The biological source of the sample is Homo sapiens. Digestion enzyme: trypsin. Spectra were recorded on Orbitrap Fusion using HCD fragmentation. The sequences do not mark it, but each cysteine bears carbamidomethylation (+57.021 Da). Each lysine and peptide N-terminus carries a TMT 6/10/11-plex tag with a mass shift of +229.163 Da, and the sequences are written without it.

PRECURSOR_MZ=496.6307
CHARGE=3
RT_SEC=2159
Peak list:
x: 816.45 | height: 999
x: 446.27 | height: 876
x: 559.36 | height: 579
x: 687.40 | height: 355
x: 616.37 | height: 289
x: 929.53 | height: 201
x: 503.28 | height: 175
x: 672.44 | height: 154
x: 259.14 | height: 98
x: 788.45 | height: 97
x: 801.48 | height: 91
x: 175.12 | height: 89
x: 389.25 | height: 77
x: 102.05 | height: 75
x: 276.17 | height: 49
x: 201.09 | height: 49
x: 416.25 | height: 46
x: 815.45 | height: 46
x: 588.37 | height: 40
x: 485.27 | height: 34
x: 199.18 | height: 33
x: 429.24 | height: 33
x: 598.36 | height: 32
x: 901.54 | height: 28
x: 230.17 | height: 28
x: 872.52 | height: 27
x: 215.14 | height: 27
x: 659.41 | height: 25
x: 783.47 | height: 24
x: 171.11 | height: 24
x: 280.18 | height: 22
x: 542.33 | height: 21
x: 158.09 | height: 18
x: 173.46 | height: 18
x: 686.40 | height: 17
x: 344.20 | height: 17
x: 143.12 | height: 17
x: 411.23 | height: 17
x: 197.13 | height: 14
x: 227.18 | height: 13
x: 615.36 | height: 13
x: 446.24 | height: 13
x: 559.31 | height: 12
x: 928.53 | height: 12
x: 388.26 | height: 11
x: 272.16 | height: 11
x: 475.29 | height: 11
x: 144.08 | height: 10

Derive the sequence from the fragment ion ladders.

The neutral mass calculated from the precursor m/z 496.6307 and charge 3+ is 1486.870 Da.

y ladder (C-terminus first), start = water + proton (19.018):
y1 175.12: +156.10 = R
y2 276.17: +101.05 = T
y3 389.25: +113.08 = L/I
y4 446.27: +57.02 = G
y5 559.36: +113.09 = L/I
y6 672.44: +113.08 = L/I
y7 801.48: +129.04 = E
y8 872.52: +71.04 = A
MH+ - last y ion: 615.36 = residues left unassigned

b-ion series, N-terminus onward, starting at 1.007 (a proton):
b1 416.25: +415.24 = W with the terminal +229.16
b2 503.28: +87.03 = S
b3 616.37: +113.09 = L/I
b4 687.40: +71.03 = A
b5 816.45: +129.05 = E
b6 929.53: +113.08 = L/I

The peptide assignment is WSLAEIIGITR, for which the calculated mass is 1486.871 Da. These steps cannot tell L from I.

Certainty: 99%
Marked peaks: immonium E at 102.05, int. IG-28 at 143.12, y_1-17 at 158.09, int. IG at 171.11, y_1 at 175.12, int. IT-18 at 197.13, int. II-28 at 199.18, int. AE at 201.09, int. IT at 215.14, int. II at 227.18, tag ion at 230.17, y_2-17 at 259.14, int. SLA at 272.16, y_2 at 276.17, y_5^2 at 280.18, a_1 at 388.26, y_3 at 389.25, b_1 at 416.25, y_4-17 at 429.24, y_4 at 446.27, a_2 at 475.29, b_2-18 at 485.27, b_2 at 503.28, y_5-17 at 542.33, y_5 at 559.36, a_3 at 588.37, b_3-18 at 598.36, b_3 at 616.37, a_4 at 659.41, y_6 at 672.44, b_4 at 687.40, y_7-18 at 783.47, a_5 at 788.45, y_7 at 801.48, b_5 at 816.45, y_8 at 872.52, a_6 at 901.54, b_6 at 929.53